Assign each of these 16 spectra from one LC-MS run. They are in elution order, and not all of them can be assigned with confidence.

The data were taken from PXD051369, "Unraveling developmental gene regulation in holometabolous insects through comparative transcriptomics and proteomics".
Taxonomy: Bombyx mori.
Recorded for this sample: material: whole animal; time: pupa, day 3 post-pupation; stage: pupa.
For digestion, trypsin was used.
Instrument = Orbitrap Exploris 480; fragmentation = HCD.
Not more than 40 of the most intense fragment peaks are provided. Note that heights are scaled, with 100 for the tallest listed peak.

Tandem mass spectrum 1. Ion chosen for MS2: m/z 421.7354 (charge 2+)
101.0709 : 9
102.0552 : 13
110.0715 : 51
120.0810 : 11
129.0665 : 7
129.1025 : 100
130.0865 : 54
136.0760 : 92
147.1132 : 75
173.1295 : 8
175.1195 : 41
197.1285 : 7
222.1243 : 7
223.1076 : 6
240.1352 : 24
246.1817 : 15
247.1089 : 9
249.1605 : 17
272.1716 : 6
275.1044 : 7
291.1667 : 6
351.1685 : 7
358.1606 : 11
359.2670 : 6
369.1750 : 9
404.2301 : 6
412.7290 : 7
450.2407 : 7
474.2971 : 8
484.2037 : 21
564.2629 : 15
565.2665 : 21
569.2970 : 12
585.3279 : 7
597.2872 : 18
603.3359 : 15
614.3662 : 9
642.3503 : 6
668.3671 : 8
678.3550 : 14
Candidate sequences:
#1 E(-18.01)KEDLVK [90%]
Calculated monoisotopic mass: 841.4545 Da | Order taken from the database: E1-K2
Identified fragments: 102.06 immonium E, 129.10 y1-H2O, 130.09 y1-NH3, 147.11 y1, 222.12 b2-H2O, 223.11 b2-NH3, 240.14 b2, 246.18 y2, 351.17 b3-H2O, 358.16 EDL internal, 359.27 y3, 369.18 b3, 412.73 p-H2O 2+, 474.30 y4, 484.20 b4, 569.30 a5, 585.33 y5-H2O, 597.29 b5, 603.34 y5, 678.36 b6-H2O

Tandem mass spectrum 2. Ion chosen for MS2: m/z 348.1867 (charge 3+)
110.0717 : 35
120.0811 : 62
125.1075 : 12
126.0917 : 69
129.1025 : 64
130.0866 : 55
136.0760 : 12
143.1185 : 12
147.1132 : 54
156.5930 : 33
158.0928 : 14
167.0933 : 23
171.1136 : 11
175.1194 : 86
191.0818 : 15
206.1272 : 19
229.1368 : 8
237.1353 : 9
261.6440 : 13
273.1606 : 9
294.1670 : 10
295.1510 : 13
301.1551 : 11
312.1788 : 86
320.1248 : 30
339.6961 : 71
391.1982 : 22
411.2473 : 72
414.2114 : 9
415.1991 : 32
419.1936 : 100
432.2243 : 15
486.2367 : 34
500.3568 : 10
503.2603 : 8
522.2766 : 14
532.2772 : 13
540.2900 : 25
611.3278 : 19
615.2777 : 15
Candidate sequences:
#1 (+42.01)-KFNAEVHR [85%]
Calculated monoisotopic mass: 1041.5356 Da | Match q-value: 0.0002 | Order taken from the database: F2-N3
Identified fragments: 110.07 immonium H, 120.08 immonium F, 143.12 a1, 156.59 y2 2+, 158.09 y1-NH3, 171.11 b1, 175.12 y1, 206.13 y3 2+, 237.14 VH internal, 261.64 y4-H2O 2+, 294.17 y2-H2O, 295.15 y2-NH3, 301.16 b2-NH3, 312.18 y2, 411.25 y3, 414.21 b3-H2O, 415.20 b3-NH3, 432.22 b3, 486.24 b4-NH3, 503.26 b4, 522.28 y4-H2O, 540.29 y4, 611.33 y5, 615.28 b5-NH3

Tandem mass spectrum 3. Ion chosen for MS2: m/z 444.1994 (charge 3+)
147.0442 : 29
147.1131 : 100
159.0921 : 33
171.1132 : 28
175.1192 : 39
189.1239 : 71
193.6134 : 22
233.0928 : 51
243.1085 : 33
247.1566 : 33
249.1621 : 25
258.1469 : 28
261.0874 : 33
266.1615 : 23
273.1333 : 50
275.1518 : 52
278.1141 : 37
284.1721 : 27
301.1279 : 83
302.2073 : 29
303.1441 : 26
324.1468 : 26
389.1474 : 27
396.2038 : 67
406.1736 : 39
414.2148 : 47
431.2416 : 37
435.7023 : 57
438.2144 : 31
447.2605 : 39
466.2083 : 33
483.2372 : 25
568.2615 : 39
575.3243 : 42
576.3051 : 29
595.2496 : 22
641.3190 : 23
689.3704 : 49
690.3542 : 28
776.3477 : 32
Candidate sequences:
#1 HYLC(+57.02)DGNWHK picked at isotope +1 [99%]
Calculated monoisotopic mass: 1328.5720 Da | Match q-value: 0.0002 | Order taken from the database: H1-Y2, C4-D5, G6-W8
Identified fragments: 147.11 y1, 159.09 immonium W, 266.16 y2-H2O, 273.13 a2, 284.17 y2, 301.13 b2, 389.15 LC(+57.02)D internal, 396.20 b3-H2O, 414.21 b3, 641.32 y5

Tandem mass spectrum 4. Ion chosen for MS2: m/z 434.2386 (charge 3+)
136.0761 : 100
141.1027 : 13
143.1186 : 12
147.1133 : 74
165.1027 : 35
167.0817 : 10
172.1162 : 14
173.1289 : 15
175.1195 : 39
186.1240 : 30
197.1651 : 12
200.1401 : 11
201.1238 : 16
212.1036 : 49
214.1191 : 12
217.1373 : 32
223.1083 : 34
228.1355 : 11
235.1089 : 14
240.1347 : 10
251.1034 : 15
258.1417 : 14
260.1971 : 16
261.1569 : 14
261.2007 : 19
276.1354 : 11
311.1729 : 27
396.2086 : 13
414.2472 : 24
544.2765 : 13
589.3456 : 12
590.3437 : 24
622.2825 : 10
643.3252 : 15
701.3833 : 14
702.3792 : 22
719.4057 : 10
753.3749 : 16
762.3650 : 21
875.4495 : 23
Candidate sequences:
#1 IPNVIDEEKNK picked at isotope +2 [55%]
Identified fragments: 147.11 y1, 261.16 y2, 762.37 y6, 875.45 y7

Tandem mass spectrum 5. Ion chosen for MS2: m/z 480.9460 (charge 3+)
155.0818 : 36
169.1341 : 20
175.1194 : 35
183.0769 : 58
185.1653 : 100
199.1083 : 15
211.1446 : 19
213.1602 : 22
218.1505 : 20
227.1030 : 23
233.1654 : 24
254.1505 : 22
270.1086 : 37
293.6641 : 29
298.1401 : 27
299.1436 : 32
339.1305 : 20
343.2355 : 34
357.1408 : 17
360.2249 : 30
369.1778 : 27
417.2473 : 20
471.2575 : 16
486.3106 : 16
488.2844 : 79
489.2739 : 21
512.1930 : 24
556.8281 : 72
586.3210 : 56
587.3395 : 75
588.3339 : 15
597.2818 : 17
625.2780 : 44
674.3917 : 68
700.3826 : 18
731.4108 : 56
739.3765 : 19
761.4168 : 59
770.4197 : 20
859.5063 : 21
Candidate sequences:
#1 LVDPGVKPYQPVK picked at isotope +1 [80%]
Identified fragments: 185.17 a2, 213.16 b2, 254.15 PGV internal, 270.11 DPG internal, 343.24 y3, 369.18 VDPG internal, 488.28 VKPY internal, 556.83 y10 2+, 731.41 y6, 859.51 y7

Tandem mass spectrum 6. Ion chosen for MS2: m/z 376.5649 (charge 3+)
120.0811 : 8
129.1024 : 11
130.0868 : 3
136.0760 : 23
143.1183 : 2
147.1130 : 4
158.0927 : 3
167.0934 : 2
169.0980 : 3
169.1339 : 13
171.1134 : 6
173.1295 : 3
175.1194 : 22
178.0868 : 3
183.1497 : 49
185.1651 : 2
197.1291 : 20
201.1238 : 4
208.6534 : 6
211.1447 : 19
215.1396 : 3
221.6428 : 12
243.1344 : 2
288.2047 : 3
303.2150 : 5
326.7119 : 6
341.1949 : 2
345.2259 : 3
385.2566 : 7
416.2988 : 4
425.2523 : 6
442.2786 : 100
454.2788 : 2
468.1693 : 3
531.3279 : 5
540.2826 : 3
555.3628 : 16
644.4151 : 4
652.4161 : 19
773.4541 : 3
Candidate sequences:
#1 (+42.01)-AKLEIDLKR [35%]
Identified fragments: 158.09 y1-NH3, 175.12 y1, 208.65 y3 2+, 303.22 y2, 416.30 y3, 531.33 y4, 644.42 y5, 773.45 y6

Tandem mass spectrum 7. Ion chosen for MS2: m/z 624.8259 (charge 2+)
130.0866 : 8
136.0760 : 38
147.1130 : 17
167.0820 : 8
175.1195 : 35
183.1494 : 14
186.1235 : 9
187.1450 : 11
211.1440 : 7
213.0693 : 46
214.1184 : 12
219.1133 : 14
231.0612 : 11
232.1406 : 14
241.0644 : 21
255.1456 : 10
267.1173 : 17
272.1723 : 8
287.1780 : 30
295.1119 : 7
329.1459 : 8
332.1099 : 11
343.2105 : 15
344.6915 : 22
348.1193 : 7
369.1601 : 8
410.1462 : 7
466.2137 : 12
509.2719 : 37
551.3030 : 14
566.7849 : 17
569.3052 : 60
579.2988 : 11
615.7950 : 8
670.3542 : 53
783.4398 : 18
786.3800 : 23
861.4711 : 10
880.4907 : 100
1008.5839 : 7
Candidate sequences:
#1 C(+39.99)PKPITPEAPR [75%]
Identified fragments: 175.12 y1, 183.15 PI-CO internal, 211.14 PI internal, 213.07 a2, 241.06 b2, 255.15 y2-NH3, 272.17 y2, 343.21 y3, 369.16 b3, 466.21 b4, 551.30 a5, 569.31 y5, 579.30 b5, 670.35 y6, 783.44 y7, 880.49 y8, 1008.58 y9

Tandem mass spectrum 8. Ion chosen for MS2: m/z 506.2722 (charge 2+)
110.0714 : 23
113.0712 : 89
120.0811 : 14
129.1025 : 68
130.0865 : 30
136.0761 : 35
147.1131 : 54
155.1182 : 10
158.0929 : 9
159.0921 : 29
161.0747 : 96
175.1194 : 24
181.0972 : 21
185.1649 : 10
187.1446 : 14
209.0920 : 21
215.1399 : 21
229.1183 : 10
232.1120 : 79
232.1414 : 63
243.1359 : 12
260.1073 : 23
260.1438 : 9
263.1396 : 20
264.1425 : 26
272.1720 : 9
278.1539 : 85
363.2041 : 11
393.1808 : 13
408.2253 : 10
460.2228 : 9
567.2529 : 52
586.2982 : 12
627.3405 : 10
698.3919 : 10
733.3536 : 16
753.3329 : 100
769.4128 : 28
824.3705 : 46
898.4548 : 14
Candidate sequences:
#1 IEAAAHFPR [75%]
Identified fragments: 110.07 immonium H, 120.08 immonium F, 158.09 y1-NH3, 175.12 y1, 215.14 a2, 243.14 b2, 272.17 y2, 627.34 y5, 769.41 y7, 898.45 y8

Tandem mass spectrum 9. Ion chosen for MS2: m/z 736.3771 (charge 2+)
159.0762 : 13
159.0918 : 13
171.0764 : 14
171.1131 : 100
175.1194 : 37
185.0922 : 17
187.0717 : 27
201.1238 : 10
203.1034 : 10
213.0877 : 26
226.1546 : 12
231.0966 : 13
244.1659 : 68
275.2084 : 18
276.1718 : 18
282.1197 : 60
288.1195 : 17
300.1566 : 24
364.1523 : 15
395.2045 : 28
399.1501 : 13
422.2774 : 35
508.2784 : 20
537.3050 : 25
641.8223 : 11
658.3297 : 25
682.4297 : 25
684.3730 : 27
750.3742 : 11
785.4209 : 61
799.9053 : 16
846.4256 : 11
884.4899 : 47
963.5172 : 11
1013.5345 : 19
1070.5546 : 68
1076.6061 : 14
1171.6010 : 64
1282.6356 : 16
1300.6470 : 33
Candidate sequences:
#1 GIETGEVTFDFKK picked at isotope +1 [99%]
Calculated monoisotopic mass: 1469.7402 Da | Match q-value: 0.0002 | Order taken from the database: G1-I2
Identified fragments: 159.08 TG internal, 171.11 b2, 187.07 GE internal, 201.12 VT internal, 203.10 ET-CO internal, 213.09 ET-H2O internal, 231.10 ET internal, 275.21 y2, 276.17 FK internal, 288.12 ETG internal, 300.16 b3, 364.15 TFD internal, 422.28 y3, 537.31 y4, 641.82 y11-H2O 2+, 684.37 y5, 785.42 y6, 884.49 y7, 1013.53 y8, 1070.55 y9, 1171.60 y10, 1282.64 y11-H2O, 1300.65 y11

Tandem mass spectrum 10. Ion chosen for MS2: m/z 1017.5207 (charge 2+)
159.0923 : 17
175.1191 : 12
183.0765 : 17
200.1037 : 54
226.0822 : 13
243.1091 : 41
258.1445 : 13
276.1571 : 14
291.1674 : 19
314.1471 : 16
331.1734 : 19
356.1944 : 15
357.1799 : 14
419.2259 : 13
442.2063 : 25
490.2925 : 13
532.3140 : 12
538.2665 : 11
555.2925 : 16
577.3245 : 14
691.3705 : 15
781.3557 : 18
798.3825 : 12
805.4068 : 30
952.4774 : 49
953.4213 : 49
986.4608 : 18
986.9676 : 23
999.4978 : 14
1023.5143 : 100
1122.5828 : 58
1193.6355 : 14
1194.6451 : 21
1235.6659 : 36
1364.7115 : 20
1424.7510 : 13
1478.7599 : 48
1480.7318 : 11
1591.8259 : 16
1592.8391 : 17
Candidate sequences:
#1 AQNQLNELVAFNNSTIEK picked at isotope +1 [99%]
Calculated monoisotopic mass: 2032.0225 Da | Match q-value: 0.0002 | Order taken from the database: A1-Q2, T15-I16, E17-K18
Identified fragments: 183.08 b2-NH3, 200.10 b2, 243.11 QN internal, 258.14 y2-H2O, 276.16 y2, 314.15 b3, 356.19 NQL internal, 357.18 LNE internal, 442.21 b4, 490.29 y4, 538.27 b5-NH3, 555.29 b5, 577.32 y5, 691.37 y6, 781.36 b7-NH3, 798.38 b7, 805.41 y7, 952.48 y8, 1023.51 y9, 1122.58 y10, 1235.67 y11, 1364.71 y12, 1478.76 y13, 1591.83 y14, 1592.84 y14 M+1

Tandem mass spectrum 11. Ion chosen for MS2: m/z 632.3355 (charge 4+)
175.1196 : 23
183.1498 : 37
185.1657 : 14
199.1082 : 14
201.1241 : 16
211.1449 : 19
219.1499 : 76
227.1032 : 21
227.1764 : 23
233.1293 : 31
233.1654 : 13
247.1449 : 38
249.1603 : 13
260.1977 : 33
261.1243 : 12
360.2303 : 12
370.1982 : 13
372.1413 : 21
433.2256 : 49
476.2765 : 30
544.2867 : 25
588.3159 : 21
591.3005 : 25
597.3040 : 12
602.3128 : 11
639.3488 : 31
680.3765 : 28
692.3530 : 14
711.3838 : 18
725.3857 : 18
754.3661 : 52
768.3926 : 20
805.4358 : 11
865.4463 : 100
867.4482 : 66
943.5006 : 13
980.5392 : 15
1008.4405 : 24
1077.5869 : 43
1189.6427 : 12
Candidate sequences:
#1 VFLVGHTSK(+57.02)YPYPILYDTDLK [45%]
#2 VFLVGH(+57.02)TSKYPYPILYDTDLK [30%]
Identified fragments (best match): 219.15 a2, 247.14 b2, 260.20 y2, 360.23 b3, 476.28 y4, 591.30 y5, 725.39 b12 2+, 754.37 y6, 867.45 y7, 980.54 y8, 1077.59 y9, 1189.64 b10

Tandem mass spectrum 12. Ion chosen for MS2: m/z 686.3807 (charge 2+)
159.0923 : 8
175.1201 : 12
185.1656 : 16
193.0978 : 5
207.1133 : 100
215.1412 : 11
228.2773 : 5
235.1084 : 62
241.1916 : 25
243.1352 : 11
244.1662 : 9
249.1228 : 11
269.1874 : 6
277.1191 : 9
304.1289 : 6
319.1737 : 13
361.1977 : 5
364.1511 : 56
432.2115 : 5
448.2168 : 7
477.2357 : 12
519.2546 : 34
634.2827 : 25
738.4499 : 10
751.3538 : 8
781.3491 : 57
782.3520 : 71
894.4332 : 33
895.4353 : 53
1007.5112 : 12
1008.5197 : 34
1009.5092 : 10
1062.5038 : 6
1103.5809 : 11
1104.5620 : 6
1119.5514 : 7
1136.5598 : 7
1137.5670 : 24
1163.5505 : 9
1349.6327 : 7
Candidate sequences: unknown

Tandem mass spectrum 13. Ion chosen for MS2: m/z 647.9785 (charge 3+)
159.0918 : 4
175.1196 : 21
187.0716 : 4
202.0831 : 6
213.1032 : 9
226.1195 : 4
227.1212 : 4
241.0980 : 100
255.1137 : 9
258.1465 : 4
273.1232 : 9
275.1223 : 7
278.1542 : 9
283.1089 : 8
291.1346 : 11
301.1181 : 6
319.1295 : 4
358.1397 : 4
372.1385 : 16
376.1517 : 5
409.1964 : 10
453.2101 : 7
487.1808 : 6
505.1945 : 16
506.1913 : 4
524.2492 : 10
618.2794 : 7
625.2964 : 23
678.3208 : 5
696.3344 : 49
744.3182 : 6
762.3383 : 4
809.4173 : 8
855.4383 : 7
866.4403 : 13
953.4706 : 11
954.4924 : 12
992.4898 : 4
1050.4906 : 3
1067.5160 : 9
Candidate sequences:
#1 (+42.01)-EFGEISGINSGIATAYDR [80%]
Identified fragments: 175.12 y1, 187.07 GE internal, 202.08 NS internal, 258.15 ISG internal, 273.12 y2-NH3, 291.13 a2, 301.12 b2-H2O, 319.13 b2, 358.14 b3-H2O, 376.15 b3, 453.21 y3, 487.18 b4-H2O, 505.19 b4, 524.25 y4, 618.28 b5, 625.30 y5, 678.32 y6-H2O, 696.33 y6, 744.32 b7-H2O, 762.34 b7, 809.42 y7, 866.44 y8, 953.47 y9, 1050.49 y10-NH3, 1067.52 y10

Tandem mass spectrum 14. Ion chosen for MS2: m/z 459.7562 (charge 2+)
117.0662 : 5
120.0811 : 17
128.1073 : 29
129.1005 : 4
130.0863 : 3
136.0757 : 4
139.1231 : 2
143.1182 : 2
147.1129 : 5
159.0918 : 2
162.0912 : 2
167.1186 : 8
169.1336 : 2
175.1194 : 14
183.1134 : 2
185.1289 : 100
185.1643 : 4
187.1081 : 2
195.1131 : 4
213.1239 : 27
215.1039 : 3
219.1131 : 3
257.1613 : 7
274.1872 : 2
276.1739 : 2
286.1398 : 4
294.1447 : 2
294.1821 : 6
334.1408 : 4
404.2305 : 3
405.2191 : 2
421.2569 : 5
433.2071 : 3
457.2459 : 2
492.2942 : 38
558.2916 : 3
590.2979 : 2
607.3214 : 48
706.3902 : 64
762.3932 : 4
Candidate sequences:
#1 (+42.01)-GIVDAFVR [80%]
Identified fragments: 120.08 immonium F, 175.12 y1, 185.13 a2, 187.11 VD-CO internal, 195.11 b2-H2O, 213.12 b2, 215.10 VD internal, 219.11 AF internal, 257.16 y2-NH3, 274.19 y2, 286.14 VDA internal, 294.18 b3-H2O, 334.14 DAF internal, 404.23 y3-NH3, 421.26 y3, 433.21 VDAF internal, 492.29 y4, 590.30 y5-NH3, 607.32 y5, 706.39 y6

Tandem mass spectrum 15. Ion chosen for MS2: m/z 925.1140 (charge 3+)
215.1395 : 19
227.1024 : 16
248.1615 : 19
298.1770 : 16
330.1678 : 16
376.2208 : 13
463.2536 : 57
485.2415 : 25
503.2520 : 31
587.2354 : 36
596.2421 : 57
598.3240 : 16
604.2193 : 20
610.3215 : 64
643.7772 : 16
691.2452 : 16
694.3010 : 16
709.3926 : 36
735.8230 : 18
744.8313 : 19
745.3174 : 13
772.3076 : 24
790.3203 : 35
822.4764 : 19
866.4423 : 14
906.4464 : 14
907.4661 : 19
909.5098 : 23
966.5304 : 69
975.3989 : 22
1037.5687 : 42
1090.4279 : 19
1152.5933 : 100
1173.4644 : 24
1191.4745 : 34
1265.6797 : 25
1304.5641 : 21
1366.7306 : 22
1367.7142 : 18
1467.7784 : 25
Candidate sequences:
#1 DGM(+15.99)HFSVGQDTLTTIDAGSLVFSQTK picked at isotope +2 [90%]
#2 DGMH(+15.99)FSVGQDTLTTIDAGSLVFSQTK picked at isotope +2 [5%]
Calculated monoisotopic mass: 2770.3120 Da | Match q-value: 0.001 | Order taken from the database: D1-F5, G8-Q9, T25-K26
Identified fragments (best match): 215.14 TL internal, 248.16 y2, 330.17 DTL internal, 376.22 y3, 463.25 y4, 587.24 b11-H2O 2+, 596.24 b11 2+, 604.22 b5, 610.32 y5, 643.78 b12-H2O 2+, 691.25 b6, 694.30 b13-H2O 2+, 709.39 y6, 744.83 b14-H2O 2+, 745.32 b14-NH3 2+, 772.31 b7-H2O, 790.32 b7, 822.48 y7, 909.51 y8, 966.53 y9, 975.40 b9, 1037.57 y10, 1090.43 b10, 1152.59 y11, 1173.46 b11-H2O, 1191.47 b11, 1265.68 y12, 1304.56 b12, 1366.73 y13, 1467.78 y14

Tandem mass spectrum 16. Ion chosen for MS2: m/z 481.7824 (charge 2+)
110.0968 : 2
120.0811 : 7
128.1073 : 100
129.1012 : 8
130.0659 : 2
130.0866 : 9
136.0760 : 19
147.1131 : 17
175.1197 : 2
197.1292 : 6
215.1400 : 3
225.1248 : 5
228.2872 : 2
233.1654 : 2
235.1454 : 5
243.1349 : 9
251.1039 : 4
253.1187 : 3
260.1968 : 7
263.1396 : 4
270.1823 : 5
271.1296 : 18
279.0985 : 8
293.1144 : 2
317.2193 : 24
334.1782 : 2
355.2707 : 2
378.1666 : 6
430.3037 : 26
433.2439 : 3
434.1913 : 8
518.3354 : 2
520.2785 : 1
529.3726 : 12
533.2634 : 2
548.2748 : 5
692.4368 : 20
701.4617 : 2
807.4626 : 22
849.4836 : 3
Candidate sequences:
#1 (+42.01)-LDYVLGLK [85%]
Calculated monoisotopic mass: 961.5484 Da | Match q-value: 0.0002 | Order taken from the database: none
Identified fragments: 128.11 a1, 129.10 y1-H2O, 130.09 y1-NH3, 136.08 immonium Y, 147.11 y1, 235.15 YV-CO internal, 243.13 a2, 251.10 DY-CO internal, 253.12 b2-H2O, 260.20 y2, 263.14 YV internal, 270.18 VLG internal, 271.13 b2, 279.10 DY internal, 317.22 y3, 378.17 DYV internal, 430.30 y4, 433.24 YVLG internal, 434.19 b3, 529.37 y5, 533.26 b4, 692.44 y6, 807.46 y7